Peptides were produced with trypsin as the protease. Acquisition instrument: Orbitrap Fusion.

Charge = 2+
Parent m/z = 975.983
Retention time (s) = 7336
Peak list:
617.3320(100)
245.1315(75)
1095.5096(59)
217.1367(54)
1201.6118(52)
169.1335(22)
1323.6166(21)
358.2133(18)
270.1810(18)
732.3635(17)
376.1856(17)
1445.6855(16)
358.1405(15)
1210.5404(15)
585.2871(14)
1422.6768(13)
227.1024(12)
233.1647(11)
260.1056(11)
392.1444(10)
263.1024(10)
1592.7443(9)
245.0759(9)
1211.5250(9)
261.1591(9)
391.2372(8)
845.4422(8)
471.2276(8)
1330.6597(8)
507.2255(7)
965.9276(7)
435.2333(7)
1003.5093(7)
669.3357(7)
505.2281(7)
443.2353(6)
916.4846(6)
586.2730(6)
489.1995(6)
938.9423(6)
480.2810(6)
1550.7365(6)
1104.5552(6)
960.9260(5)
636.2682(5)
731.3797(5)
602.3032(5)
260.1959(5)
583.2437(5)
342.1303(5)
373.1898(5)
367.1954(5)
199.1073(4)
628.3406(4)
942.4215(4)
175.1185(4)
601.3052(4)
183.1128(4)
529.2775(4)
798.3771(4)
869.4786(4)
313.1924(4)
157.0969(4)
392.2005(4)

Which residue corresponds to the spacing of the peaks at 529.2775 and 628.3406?
Taking the difference yields 99.0631, in agreement with valine (V), residue mass 99.0684.

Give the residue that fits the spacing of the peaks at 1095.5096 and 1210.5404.
Measured gap 115.0308 versus residue mass 115.0269: a match to aspartate (D).

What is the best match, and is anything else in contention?
GVLMQVLDPAEESFPYR (confidence 99%)

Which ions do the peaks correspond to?
y9 (1095.5096), y11 (1323.6166), b3 (270.1810), y10 (1210.5404), y12 (1422.6768), y3 (435.2333), y5 (669.3357), y13 (1550.7365), b6 (628.3406), y1 (175.1185), b5 (529.2775), y6 (798.3771), b2 (157.0969)
Probably mixed in: IMLFDEPTSALDPEMIK/2 at m/z 975.48, with b2 (245.1315), y2 (260.1959), b3 (358.2133), y3 (391.2372), y5 (617.3320), y7 (845.4422), y8 (916.4846), y9 (1003.5093), y10 (1104.5552), y11 (1201.6118), y12 (1330.6597), y13 (1445.6855), y14 (1592.7443)